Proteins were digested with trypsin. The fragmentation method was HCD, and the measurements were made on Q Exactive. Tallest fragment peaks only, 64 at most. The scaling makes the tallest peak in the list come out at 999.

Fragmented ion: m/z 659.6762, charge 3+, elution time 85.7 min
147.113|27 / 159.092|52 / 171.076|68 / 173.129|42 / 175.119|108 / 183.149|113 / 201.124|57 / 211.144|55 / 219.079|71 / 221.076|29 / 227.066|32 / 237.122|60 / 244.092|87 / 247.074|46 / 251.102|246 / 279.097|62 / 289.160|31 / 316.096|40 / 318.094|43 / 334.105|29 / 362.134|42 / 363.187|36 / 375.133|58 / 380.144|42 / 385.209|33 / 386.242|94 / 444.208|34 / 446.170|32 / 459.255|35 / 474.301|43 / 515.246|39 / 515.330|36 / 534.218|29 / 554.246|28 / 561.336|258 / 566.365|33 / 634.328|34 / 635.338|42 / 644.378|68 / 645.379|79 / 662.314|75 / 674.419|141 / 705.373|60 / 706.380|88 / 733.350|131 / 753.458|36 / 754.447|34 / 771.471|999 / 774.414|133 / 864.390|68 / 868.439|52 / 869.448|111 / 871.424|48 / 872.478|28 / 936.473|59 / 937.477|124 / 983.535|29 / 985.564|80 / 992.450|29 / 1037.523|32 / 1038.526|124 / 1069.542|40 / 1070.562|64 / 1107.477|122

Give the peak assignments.
175.12 = y1, 474.30 = y4, 561.34 = y5, 674.42 = y6, 771.47 = y7, 386.24 = y7²⁺, 985.56 = y9, 444.21 = b4, 515.25 = b5, 662.31 = b6, 733.35 = b7, 864.39 = b8, 992.45 = b9, 1107.48 = b10, 554.25 = b10²⁺, 753.46 = y7-H2O, 754.45 = y7-NH3, 173.13 = int(LS-CO), 183.15 = int(PL-CO), 201.12 = int(LS), 211.14 = int(PL), 244.09 = int(QD), 375.13 = int(MQD), 385.21 = int(PLSS), 446.17 = int(AMQD)

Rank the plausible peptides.
AKDEAFAMQDVPLSSIVR (near certain)